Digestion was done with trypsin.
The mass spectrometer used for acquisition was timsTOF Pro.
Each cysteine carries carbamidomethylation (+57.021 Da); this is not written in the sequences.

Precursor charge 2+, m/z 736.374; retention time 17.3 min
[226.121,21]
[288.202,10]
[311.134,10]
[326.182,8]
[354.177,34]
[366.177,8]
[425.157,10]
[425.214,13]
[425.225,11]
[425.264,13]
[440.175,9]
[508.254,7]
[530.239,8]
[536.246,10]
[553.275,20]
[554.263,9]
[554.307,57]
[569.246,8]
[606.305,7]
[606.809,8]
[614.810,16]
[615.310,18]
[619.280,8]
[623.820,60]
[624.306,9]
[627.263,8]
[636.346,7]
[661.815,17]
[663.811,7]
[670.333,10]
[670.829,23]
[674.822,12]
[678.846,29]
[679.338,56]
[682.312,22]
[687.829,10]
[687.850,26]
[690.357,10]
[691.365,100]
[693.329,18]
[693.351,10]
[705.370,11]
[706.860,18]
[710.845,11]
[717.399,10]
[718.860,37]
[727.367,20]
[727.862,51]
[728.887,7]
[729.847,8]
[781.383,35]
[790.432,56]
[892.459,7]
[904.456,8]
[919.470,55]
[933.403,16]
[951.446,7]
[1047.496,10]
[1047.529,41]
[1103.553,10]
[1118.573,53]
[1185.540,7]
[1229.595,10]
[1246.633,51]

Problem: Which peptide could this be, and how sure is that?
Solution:
1) PQQAQEVHEHLR, 0.99

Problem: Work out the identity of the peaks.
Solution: y2 +LR (288.202); y3 +H (425.264); y4 +E (554.307); y5 +H (691.365); y6 +V (790.432); y7 +E (919.470); y8 +Q (1047.529); y9 +A (1118.573); y10 +Q (1246.633); y10++ (623.820); y11++ +Q (687.850); b2 +PQ (226.121); b3 +Q (354.177); b4 +A (425.214); b5 +Q (553.275); b6 +E (682.312); b7 +V (781.383); b9 +HE (1047.496); y10-NH3 (1229.595); y10-H2O++ (614.810); y10-NH3++ (615.310); y11-H2O++ (678.846); y11-NH3++ (679.338); b5-NH3 (536.246); a3 (326.182); precursor-H2O++ (727.367); precursor-NH3++ (727.862); int(EVH) (366.177)

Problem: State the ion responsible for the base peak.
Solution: Assignment for m/z 691.365: y5, i.e. the last 5 residues (HEHLR), charge 1+.

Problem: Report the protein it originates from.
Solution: Triosephosphate isomerase (EDS130_LOCUS6446, A0A813UXW9, Adineta ricciae), residues 183 to 194 (not unique: other genes encoding it, 2).